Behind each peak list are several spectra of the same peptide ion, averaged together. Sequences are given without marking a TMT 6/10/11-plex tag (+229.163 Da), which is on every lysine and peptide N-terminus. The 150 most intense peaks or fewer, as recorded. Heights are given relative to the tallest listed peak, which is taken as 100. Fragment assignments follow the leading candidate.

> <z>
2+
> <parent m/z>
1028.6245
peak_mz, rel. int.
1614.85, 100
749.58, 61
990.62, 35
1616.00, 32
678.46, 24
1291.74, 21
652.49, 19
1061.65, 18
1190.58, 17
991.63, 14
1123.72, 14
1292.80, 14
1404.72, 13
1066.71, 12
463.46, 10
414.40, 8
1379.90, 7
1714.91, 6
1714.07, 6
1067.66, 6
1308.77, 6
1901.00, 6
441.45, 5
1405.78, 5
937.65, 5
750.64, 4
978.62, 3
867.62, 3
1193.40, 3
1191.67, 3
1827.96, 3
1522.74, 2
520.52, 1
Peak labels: y2 at 463.46, y5 at 678.46, y6 at 749.58, y9 at 990.62, y10 at 1061.65, y11 at 1190.58, y12 at 1291.74, y13 at 1404.72, y15 at 1614.85, y16 at 1714.07, b4 at 652.49, b8 at 1066.71, b9 at 1123.72, b7-NH3 at 978.62, a2 at 414.40, y6 isotope at 750.64, y9 isotope at 991.63, b8 isotope at 1067.66, y11 isotope at 1191.67, y12 isotope at 1292.80, y13 isotope at 1405.78, y15 isotope at 1616.00, y16 isotope at 1714.91
Peptide: LVPLLTEAGAIAGSASK, 0.99
PTMs: only the fixed ones
Formula: C87[13C]8H164N20[15N]2O27
Bonds covered: 11 of 16
Order taken from the database: P3-L4, A10-I11, G13-A15, S16-K17

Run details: In terms of species, the sample is from Zea mays. Fragmentation method: CID. Fragments were measured at unit resolution, so match them within 0.5 m/z.